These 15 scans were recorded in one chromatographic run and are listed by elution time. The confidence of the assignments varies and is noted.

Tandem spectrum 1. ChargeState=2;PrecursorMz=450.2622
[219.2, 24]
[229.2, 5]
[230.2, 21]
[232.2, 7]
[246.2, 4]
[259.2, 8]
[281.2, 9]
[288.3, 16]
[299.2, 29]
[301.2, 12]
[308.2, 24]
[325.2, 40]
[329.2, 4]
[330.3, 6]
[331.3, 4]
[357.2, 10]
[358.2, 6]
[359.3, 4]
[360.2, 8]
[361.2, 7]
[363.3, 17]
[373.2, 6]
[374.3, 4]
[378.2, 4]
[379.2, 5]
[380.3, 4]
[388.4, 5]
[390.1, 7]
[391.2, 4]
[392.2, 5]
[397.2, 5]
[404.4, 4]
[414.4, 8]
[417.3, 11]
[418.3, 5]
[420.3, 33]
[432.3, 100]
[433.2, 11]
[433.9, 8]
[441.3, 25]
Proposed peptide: (+42.01)-RRLGEAR
Estimated confidence: 0.30
Alternative assignments: another sequence or form, 0.70
Neutral mass: 898.510 Da
Interpreted peaks: y4 = 432.3, parent-H2O^2 = 441.3, y4 M+1 = 433.2, y3-H2O = 357.2, y2 = 246.2

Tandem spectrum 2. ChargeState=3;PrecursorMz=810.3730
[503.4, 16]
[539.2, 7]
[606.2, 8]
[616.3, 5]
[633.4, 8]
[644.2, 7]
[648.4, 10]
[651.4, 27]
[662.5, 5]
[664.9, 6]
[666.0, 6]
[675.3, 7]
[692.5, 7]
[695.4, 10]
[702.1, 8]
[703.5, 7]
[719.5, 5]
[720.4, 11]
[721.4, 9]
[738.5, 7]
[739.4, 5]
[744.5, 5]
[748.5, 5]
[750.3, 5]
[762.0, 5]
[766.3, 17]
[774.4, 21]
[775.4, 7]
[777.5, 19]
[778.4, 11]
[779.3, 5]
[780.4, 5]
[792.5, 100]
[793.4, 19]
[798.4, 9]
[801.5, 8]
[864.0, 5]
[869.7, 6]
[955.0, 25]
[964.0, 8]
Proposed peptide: (+229.16)-SQSPAASDC(+57.02)SSSSSSASLPSSGR
Estimated confidence: 0.60
Alternative assignments: another sequence or form, 0.40
Neutral mass: 2428.097 Da
Interpreted peaks: b18-H2O^2 = 955.0, y8 = 774.4, y16-H2O^2 = 777.5, y5 = 503.4, y8 M+1 = 775.4, y7 = 703.5, y6 = 616.3

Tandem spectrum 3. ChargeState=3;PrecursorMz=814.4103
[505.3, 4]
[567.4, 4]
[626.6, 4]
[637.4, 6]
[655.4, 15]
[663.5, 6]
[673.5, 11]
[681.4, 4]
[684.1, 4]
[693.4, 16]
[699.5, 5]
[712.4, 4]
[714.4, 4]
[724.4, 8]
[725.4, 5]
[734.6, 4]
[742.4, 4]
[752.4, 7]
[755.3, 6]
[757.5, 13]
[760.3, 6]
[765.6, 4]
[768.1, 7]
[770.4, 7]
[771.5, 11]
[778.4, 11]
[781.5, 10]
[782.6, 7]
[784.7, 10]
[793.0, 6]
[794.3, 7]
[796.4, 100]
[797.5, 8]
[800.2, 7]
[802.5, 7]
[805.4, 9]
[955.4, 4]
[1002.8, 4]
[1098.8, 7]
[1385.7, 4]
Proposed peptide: no reliable match
Neutral mass: 2440.209 Da

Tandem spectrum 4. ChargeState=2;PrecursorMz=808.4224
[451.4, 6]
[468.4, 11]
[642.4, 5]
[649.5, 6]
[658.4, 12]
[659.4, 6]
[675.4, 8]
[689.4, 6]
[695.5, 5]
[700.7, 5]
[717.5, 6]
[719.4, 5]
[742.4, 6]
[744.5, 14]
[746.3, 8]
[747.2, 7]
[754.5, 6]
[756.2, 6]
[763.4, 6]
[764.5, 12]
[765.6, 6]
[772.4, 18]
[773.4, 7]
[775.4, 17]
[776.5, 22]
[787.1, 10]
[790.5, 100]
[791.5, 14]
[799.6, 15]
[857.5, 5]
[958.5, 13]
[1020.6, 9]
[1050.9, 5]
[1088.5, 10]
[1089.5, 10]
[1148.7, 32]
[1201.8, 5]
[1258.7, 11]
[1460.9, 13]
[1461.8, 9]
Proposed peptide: (+229.16)-GAGGGEAGAYQPPVR
Estimated confidence: 0.90
Mods: a TMT 6/10/11-plex tag on the N-terminus | Calculated mass: 1614.8317 Da | Bonds covered: 6 of 14 | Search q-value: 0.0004 | Taxon: Mus musculus | Neutral mass: 1614.830 Da | Order not fixed by the main ion series: G1-A2, G4-E6, A7-A9, P12-R15
Interpreted peaks: b11 = 1148.7, parent-H2O^2 = 799.6, y9 = 958.5, b6 = 658.4, y13 = 1258.7, y4 = 468.4, b10 = 1020.6, y6-NH3 = 742.4, y4-NH3 = 451.4, b6 M+1 = 659.4, b9 = 857.5, y12 = 1201.8

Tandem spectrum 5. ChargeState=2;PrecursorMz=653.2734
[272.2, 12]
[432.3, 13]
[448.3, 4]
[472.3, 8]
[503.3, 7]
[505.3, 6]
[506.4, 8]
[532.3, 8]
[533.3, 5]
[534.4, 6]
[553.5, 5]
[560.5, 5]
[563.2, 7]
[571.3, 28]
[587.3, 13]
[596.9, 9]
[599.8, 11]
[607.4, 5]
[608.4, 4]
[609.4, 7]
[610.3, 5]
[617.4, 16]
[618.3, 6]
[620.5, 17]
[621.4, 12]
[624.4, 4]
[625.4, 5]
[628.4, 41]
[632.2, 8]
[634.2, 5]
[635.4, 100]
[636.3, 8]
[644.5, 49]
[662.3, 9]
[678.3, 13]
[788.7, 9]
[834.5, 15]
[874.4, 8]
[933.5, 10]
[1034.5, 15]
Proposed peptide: no confident match
Neutral mass: 1304.532 Da

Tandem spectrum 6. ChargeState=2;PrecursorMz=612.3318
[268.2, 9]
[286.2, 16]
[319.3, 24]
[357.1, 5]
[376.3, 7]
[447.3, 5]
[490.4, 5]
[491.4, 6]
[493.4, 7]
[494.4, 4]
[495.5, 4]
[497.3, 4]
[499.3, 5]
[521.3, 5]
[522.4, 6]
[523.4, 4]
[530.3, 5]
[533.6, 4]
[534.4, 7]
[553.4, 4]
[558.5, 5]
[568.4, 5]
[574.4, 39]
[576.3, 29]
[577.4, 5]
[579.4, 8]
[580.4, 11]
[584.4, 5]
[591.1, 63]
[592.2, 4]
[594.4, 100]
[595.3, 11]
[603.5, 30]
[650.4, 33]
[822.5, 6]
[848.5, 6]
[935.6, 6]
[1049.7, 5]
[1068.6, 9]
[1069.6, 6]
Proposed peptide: (+229.16)-GTADTFLNR
Estimated confidence: 0.50
Alternative assignments: another sequence or form, 0.50
Neutral mass: 1222.649 Da
Interpreted peaks: b4 = 574.4, y5 = 650.4, parent-H2O^2 = 603.5, b6 = 822.5, b7 = 935.6, b8 = 1049.7

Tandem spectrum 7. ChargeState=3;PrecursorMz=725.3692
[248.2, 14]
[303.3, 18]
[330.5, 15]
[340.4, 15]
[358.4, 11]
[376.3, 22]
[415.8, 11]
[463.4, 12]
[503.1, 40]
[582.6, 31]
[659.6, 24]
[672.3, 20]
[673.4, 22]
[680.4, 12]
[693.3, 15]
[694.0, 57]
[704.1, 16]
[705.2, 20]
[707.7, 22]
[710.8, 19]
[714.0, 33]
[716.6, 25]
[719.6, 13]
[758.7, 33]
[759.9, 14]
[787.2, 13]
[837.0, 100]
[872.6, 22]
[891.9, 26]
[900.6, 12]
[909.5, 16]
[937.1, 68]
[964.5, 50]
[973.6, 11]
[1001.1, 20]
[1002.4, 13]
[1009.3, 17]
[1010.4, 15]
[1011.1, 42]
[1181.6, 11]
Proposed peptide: (+229.16)-QSVC(+57.02)DQSFYNGPVSK(+229.16)
Estimated confidence: 0.90
Mods: a TMT 6/10/11-plex tag on the N-terminus, carbamidomethylation on C4 and a TMT 6/10/11-plex tag on K15 | Calculated mass: 2173.0879 Da | Bonds covered: 7 of 14 | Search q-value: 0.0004 | Taxon: Mus musculus | Neutral mass: 2173.086 Da | Order not fixed by the main ion series: S2-F8, P12-V13
Interpreted peaks: b11^2 = 758.7, b8-H2O^2 = 582.6, y5 = 716.6, y4 = 659.6, y1 = 376.3, parent-H2O^3 = 719.6, y2 = 463.4, b1 = 358.4, b8 = 1181.6, y6^2 = 415.8

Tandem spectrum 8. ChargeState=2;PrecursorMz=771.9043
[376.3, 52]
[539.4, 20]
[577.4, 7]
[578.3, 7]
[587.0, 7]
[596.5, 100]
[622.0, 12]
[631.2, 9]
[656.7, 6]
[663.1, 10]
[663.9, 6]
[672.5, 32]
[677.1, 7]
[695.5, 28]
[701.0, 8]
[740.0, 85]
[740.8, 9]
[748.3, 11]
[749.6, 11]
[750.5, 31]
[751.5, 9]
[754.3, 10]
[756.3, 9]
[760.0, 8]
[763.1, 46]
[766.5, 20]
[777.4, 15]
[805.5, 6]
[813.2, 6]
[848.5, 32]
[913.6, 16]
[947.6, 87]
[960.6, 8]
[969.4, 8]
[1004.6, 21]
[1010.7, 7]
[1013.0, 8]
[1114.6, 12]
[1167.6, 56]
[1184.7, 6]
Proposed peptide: no reliable match
Neutral mass: 1541.794 Da

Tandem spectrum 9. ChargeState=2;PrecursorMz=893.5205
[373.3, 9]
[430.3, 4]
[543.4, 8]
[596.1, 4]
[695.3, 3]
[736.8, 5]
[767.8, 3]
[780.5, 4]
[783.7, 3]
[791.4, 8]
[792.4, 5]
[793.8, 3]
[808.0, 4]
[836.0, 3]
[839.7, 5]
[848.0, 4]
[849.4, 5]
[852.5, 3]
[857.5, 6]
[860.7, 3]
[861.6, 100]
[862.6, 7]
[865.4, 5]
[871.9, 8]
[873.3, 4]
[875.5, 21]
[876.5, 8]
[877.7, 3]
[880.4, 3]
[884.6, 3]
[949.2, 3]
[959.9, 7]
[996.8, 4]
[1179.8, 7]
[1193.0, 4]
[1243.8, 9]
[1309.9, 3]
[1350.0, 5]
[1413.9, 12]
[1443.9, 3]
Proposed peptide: (+229.16)-LSIPVM(+15.99)VVTLDPTR
Estimated confidence: 0.90
Mods: a TMT 6/10/11-plex tag on the N-terminus and oxidation on M6 | Calculated mass: 1785.0273 Da | Bonds covered: 4 of 13 | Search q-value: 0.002 | Taxon: Mus musculus | Neutral mass: 1785.026 Da | Order not fixed by the main ion series: P4-D11, P12-R14
Interpreted peaks: b11 = 1413.9, y3 = 373.3, y11 = 1243.8, b3 = 543.4, b2 = 430.3, y13 = 1443.9, parent-H2O^2 = 884.6

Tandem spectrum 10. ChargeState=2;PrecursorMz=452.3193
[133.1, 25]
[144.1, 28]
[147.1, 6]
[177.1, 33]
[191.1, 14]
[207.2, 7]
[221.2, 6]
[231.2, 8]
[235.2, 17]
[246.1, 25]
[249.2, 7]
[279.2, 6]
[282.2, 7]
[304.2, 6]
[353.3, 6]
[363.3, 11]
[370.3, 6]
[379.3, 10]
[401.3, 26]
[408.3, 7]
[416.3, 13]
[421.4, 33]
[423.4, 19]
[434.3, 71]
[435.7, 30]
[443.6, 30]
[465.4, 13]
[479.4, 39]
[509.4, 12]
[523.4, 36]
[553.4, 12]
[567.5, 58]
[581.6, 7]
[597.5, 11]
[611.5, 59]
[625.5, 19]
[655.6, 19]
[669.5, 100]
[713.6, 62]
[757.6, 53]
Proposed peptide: unknown
Neutral mass: 902.624 Da

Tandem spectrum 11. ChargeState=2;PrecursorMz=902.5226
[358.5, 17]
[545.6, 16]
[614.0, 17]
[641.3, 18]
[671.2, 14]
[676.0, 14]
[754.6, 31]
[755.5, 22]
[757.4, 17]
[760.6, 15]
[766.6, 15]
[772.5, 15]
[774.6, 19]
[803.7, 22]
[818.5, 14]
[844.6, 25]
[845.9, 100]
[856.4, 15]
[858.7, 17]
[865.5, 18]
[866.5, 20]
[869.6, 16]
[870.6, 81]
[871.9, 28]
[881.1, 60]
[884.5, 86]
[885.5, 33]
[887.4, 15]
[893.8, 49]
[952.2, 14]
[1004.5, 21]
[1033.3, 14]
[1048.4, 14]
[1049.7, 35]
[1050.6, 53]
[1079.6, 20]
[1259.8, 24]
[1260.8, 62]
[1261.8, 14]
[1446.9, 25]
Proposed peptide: unknown
Neutral mass: 1803.031 Da

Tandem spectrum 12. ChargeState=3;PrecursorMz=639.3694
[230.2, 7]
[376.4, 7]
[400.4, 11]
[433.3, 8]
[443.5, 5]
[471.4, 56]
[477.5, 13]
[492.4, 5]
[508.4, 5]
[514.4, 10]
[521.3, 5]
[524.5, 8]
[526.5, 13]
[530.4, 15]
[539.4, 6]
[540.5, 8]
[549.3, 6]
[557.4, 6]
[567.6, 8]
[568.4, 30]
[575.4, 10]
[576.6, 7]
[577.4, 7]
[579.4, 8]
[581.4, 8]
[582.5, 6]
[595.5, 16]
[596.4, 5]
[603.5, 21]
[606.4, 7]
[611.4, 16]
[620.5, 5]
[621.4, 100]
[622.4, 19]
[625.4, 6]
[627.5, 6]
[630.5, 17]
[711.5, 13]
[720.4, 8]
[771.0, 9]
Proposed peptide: (+229.16)-SVFFGPDFITVTK(+229.16)
Estimated confidence: 0.75
Alternative assignments: another sequence or form, 0.25
Neutral mass: 1915.086 Da
Interpreted peaks: b9-H2O^2 = 611.4, b11-H2O^2 = 711.5, y2 = 477.5, y8^2 = 575.4, b12^2 = 771.0, b11^2 = 720.4, y1 = 376.4, b9^2 = 620.5

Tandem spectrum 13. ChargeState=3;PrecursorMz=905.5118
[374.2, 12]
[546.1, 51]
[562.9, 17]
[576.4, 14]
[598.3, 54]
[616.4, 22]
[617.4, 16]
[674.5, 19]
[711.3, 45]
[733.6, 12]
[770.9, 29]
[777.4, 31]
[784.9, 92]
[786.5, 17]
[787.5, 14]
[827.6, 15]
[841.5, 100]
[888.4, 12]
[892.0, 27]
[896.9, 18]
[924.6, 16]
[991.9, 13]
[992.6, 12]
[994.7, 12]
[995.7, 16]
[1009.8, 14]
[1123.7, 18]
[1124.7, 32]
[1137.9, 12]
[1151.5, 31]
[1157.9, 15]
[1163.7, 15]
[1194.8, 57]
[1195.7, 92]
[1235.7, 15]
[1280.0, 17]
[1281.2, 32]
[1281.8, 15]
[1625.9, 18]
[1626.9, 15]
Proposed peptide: no confident match
Neutral mass: 2713.514 Da

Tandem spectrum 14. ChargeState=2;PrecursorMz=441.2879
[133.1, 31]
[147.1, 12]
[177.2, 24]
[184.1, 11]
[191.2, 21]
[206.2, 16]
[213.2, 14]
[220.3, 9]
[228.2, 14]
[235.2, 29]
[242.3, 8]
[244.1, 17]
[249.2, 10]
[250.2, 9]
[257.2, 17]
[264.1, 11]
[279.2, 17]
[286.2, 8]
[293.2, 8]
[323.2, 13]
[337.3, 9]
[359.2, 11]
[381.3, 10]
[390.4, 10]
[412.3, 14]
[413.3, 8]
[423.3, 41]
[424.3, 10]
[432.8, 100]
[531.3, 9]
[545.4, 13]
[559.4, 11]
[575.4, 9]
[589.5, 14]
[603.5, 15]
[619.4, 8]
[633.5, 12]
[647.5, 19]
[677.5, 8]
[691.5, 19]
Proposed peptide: not identified
Neutral mass: 880.561 Da

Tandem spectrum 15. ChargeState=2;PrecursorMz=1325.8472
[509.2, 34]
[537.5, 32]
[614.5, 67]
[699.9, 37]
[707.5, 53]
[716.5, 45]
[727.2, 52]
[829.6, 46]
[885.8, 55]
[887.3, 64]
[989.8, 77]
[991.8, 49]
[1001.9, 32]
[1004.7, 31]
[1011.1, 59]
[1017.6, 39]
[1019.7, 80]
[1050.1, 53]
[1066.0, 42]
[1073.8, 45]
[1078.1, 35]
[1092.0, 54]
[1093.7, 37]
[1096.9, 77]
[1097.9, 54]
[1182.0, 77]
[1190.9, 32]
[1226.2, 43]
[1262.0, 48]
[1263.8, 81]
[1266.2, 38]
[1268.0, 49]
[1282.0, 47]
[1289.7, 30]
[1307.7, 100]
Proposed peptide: unassigned
Neutral mass: 2649.680 Da

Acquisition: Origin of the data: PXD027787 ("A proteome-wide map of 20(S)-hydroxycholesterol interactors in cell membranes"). Taxonomy: Mus musculus. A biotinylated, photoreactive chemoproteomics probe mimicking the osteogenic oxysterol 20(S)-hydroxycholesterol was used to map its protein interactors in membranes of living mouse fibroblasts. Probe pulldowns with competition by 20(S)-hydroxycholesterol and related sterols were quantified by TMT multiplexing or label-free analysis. Biotinylated probe pulldowns from NIH3T3 cell lysates; on-bead reduction, alkylation and trypsin digestion; C18 stage-tip desalting; TMT6/TMT10 labelling or label-free; Orbitrap Eclipse with real-time search and Q Exactive HF. Proteins were digested with trypsin. The fragments were produced by CID. Low-resolution MS/MS; allow 0.5 m/z on fragment masses.